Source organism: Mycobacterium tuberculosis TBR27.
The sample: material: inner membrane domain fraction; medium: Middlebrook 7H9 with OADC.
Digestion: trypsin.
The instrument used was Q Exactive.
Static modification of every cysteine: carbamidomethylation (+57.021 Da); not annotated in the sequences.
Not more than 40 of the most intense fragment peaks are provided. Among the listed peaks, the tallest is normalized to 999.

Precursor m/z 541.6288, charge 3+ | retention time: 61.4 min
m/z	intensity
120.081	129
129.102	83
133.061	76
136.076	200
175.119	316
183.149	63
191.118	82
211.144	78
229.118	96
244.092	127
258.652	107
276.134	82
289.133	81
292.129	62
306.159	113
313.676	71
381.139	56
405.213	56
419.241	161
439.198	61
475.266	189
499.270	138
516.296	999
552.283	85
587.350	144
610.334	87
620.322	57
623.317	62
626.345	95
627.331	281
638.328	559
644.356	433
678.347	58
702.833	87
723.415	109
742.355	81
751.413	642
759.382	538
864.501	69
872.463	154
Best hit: KAFGAYLIDQPLMR (high)
Modified residues: none; Error: -0.3 ppm; Bond coverage: 10 of 13; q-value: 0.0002; Protein's organism: Mycobacterium tuberculosis; Observed mass: 1621.865 Da; Residues whose order the peaks leave open: K1-G4
Annotation: imm F at 120.081; imm Y at 136.076; y1 at 175.119; internal PL-CO at 183.149; internal PL at 211.144; internal ID at 229.118; internal DQ at 244.092; y4²⁺ at 258.652; internal AFG at 276.134; y2-NH3 at 289.133; internal GAY at 292.129; y2 at 306.159; internal GAYL at 405.213; y3 at 419.241; internal FGAY at 439.198; b5 at 475.266; y4-NH3 at 499.270; y4 at 516.296; y10²⁺ at 610.334; b6-H2O at 620.322; y5-NH3 at 627.331; b6 at 638.328; y5 at 644.356; a7 at 723.415; y6-NH3 at 742.355; b7 at 751.413; y6 at 759.382; b8 at 864.501; y7 at 872.463